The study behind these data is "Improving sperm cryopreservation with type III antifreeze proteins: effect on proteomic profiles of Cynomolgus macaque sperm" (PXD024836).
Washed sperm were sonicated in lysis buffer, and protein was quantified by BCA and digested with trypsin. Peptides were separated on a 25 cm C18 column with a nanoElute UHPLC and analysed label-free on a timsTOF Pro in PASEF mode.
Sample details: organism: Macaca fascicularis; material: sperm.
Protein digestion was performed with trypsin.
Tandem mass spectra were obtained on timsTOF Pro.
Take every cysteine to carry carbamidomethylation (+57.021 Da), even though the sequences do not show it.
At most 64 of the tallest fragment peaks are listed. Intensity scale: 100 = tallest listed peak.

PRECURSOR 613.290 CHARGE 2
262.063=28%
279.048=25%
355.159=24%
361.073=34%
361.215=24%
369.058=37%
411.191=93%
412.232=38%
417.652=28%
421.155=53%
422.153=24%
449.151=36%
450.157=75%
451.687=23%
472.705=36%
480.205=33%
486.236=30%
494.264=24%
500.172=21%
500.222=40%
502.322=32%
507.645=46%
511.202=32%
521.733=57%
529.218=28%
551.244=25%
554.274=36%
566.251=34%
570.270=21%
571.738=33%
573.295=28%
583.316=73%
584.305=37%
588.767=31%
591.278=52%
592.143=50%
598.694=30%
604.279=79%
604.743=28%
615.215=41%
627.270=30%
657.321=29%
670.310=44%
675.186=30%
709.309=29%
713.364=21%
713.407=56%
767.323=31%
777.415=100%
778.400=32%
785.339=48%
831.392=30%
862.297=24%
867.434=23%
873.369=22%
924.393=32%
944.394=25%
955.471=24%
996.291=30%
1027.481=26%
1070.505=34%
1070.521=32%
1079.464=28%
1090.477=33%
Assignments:
411.191 → y4
604.279 → prec-H2O^2
785.339 → y8
670.310 → y7
1070.505 → b12
767.323 → y8-H2O
657.321 → b7
1079.464 → y12-H2O
551.244 → y6-H2O
Peptide: KGPASDTASPTGH (fair)